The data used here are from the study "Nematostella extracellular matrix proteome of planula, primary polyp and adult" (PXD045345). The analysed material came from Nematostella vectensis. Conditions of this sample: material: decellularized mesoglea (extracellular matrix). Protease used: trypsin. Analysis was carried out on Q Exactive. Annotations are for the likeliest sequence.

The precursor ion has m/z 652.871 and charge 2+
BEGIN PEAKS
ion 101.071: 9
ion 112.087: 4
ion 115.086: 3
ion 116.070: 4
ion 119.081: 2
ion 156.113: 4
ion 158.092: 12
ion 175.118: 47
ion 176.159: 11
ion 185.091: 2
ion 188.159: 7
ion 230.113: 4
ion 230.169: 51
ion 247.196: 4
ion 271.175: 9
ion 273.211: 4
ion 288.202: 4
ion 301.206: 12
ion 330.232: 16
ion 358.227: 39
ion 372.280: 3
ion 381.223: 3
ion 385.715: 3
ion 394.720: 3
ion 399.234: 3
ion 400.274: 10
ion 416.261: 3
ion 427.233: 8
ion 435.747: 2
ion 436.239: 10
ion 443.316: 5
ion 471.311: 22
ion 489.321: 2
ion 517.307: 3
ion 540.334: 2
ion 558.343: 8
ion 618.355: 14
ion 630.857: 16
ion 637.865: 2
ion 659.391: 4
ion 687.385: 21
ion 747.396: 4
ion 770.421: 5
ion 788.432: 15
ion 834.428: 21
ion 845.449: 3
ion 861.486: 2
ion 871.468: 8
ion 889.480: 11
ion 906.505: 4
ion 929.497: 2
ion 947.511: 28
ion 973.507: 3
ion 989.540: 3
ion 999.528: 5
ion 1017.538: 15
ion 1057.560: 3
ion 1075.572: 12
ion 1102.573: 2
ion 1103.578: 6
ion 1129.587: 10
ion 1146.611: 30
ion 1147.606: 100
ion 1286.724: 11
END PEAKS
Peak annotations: 175.118 y1, 288.202 y2, 416.261 y3, 517.307 y4, 618.355 y5, 747.396 y6, 834.428 y7, 947.511 y8, 358.227 b1, 471.311 b2, 558.343 b3, 687.385 b4, 788.432 b5, 889.480 b6, 1017.538 b7, 158.092 y1-NH3, 271.175 y2-NH3, 399.234 y3-NH3, 929.497 y8-H2O, 540.334 b3-H2O, 770.421 b5-H2O, 871.468 b6-H2O, 999.528 b7-H2O, 330.232 a1, 443.316 a2, 659.391 a4, 861.486 a6, 989.540 a7, 230.113 int. TQ, 101.071 imm(Q), 112.087 imm(R-NH3), 230.169 intact tag
Best candidate: [TMT6plex]-QISETTQLR
Estimated confidence: firm
Mods: a TMT 6/10/11-plex tag on the N-terminus | Calculated monoisotopic mass: 1303.7299 Da | Share of listed intensity explained: 57% | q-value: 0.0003 | Protein match: Glutamine-dependent NAD(+) synthetase (NEMVEDRAFT_v1g173435, A7SR86) | Residues: 697-705 | Species: Nematostella vectensis